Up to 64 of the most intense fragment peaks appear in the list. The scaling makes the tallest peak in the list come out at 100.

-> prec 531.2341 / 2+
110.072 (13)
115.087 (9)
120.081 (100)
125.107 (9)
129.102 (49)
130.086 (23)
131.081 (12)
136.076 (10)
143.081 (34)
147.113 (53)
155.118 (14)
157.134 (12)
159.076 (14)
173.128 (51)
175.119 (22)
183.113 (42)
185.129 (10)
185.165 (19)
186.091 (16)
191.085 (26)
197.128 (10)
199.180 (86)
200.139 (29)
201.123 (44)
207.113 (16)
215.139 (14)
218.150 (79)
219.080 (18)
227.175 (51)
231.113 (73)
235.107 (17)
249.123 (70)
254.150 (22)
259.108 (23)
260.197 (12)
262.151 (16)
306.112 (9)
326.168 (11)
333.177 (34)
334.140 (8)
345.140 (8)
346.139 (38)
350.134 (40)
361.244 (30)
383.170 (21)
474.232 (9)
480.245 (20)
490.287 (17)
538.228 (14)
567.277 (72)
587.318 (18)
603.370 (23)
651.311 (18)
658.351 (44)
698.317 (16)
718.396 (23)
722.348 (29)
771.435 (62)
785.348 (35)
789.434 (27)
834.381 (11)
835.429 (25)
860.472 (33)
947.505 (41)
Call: EFSMSFDAK [0.99]
Mods: none; Elemental formula: C47H68N10O16S; Monoisotopic mass: 1060.4535 Da; Intensity explained: 40%; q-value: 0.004
What each peak is: Imm-F (120.08), y1-H2O (129.10), y1-NH3 (130.09), y1 (147.11), y2-H2O (200.14), y2-NH3 (201.12), y2 (218.15), a2 (249.12), b2-H2O (259.11), internal-SMS (306.11), y3 (333.18), internal-FDA (334.14), b3-H2O (346.14), internal-SFD (350.13), y4 (480.25), y5 (567.28), y6 (698.32), y7 (785.35)

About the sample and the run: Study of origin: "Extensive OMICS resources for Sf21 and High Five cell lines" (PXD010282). Species listed for the study: Spodoptera frugiperda and Trichoplusia ni. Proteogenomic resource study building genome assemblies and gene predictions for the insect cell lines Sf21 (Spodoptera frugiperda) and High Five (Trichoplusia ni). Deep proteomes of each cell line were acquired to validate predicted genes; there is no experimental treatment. Conditions of this sample: strain: Sf21; material: cells; extract: tryptic peptides, high pH reversed-phase prefractionated; method: MaxQuant Andromeda peak list, HCD FTMS. Digest: trypsin. The software merged each recognised isotope cluster into one peak at charge 1.